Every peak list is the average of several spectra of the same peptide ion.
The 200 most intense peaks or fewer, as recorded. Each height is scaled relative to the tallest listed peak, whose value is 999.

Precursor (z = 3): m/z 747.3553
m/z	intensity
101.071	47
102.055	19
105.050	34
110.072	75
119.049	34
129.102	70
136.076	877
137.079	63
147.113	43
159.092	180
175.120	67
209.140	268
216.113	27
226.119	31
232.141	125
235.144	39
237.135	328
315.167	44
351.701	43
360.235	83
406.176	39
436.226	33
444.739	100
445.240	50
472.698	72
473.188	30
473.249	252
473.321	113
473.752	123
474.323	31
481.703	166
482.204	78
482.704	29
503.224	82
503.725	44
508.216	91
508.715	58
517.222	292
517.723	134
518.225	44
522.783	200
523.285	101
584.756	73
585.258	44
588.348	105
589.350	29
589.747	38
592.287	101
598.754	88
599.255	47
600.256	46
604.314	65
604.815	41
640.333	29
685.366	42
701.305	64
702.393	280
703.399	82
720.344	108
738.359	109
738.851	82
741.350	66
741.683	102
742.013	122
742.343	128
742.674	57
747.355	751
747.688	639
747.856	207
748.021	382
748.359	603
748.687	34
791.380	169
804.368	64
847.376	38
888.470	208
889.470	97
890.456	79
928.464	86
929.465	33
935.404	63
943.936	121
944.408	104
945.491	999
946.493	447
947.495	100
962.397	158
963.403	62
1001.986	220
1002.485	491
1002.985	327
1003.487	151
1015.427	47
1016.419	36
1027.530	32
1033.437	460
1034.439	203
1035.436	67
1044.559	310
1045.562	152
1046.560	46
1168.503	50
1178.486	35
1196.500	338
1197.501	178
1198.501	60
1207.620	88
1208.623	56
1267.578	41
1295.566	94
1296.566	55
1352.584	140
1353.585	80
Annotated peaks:
y1	175.12
y2	232.14
y3	360.24
y4	473.32
y5	588.35
y6	702.39
y6(2+)	351.70
y7	888.47
y7(2+)	444.74
y8	945.49
y8(2+)	473.25
y9	1044.56
y9(2+)	522.78
y10	1207.62
y10(2+)	604.31
b7	847.38
b8	962.40
b8(2+)	481.70
b9	1033.44
b9(2+)	517.22
b10	1196.50
b10(2+)	598.75
b11	1295.57
b12	1352.58
y6-17	685.37
y7-17(2+)	436.23
y8-17	928.46
y9-17	1027.53
b6-18	701.31
b8-18(2+)	472.70
b8-17(2+)	473.19
b9-18	1015.43
b9-18(2+)	508.22
b10-18	1178.49
b10-18(2+)	589.75
a1	102.06
a10	1168.50
a11	1267.58
precursor-18(3+)	741.35
precursor-17(3+)	741.68
precursor(3+)	747.36
imm Q	101.07
imm Y	136.08
imm W	159.09
imm Y M+1	137.08
y7(2+) M+1	445.24
y8(2+) M+1	473.75
y4 M+1	474.32
b8(2+) M+1	482.20
b8(2+) M+2	482.70
b9-18(2+) M+1	508.72
b9(2+) M+1	517.72
b9(2+) M+2	518.23
y9(2+) M+1	523.29
y5 M+1	589.35
b10(2+) M+1	599.26
y10(2+) M+1	604.82
y6 M+1	703.40
precursor-17(3+) M+1	742.01
precursor-17(3+) M+2	742.34
precursor-17(3+) M+3	742.67
precursor(3+) M+1	747.69
precursor(3+) M+2	748.02
precursor(3+) M+3	748.36
y7 M+1	889.47
y8-17 M+1	929.47
y8 M+1	946.49
y8 M+2	947.50
b8 M+1	963.40
b9-18 M+1	1016.42
b9 M+1	1034.44
b9 M+2	1035.44
y9 M+1	1045.56
y9 M+2	1046.56
b10 M+1	1197.50
b10 M+2	1198.50
y10 M+1	1208.62
b11 M+1	1296.57
b12 M+1	1353.59
Assignment: EC[Carbamidomethyl]TRATQDAYVGWNDIKGR
P(correct): 0.99
Alternatives: none
Chemical formula: C94H146N30O32S

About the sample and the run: The sample analysed here came from Escherichia coli. The fragments were produced by HCD.